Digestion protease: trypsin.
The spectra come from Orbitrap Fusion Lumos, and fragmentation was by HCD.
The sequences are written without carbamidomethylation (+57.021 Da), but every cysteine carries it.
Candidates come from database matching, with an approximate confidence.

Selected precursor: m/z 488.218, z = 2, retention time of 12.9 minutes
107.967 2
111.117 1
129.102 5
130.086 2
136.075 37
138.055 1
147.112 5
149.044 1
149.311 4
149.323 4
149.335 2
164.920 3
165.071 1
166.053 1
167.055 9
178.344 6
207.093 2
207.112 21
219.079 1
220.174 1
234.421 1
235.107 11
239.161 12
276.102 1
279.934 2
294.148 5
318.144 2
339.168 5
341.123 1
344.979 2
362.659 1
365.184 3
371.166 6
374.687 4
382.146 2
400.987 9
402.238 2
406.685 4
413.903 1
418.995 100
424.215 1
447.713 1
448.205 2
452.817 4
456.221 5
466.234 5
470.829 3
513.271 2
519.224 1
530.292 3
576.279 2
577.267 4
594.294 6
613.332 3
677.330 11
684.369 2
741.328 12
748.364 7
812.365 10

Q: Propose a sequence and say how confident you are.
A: YAM(ox)QTAM(ox)K
Certainty: 99%
Runners-up: none

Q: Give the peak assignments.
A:
* 136.075 = immonium Y
* 207.112 = a2
* 741.328 = y6
* 235.107 = b2
* 677.330 = y6-CH4SO
* 812.365 = y7
* 748.364 = y7-CH4SO
* 594.294 = y5
* 371.166 = y6++
* 466.234 = y4
* 129.102 = y1-H2O
* 339.168 = y6-CH4SO++
* 294.148 = y2
* 456.221 = precursor-CH4SO++
* 147.112 = y1
* 577.267 = y5-NH3
* 374.687 = y7-CH4SO++
* 406.685 = y7++
* 365.184 = y3
* 530.292 = y5-CH4SO
* 382.146 = b3
* 130.086 = y1-NH3
* 576.279 = y5-H2O
* 402.238 = y4-CH4SO
* 318.144 = b3-CH4SO
* 362.659 = y6-NH3++

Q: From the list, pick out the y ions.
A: y1, y2, y3, y4, y5, y6 and y7.

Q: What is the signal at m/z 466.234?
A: Ion y4 is the peak at m/z 466.234: the last 4 residues (TAMK), charge 1+.

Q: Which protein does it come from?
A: Protein TIC 40, chloroplastic (TIC40, Q9FMD5), residues 132 to 139 (other genes whose proteins hold it: 2).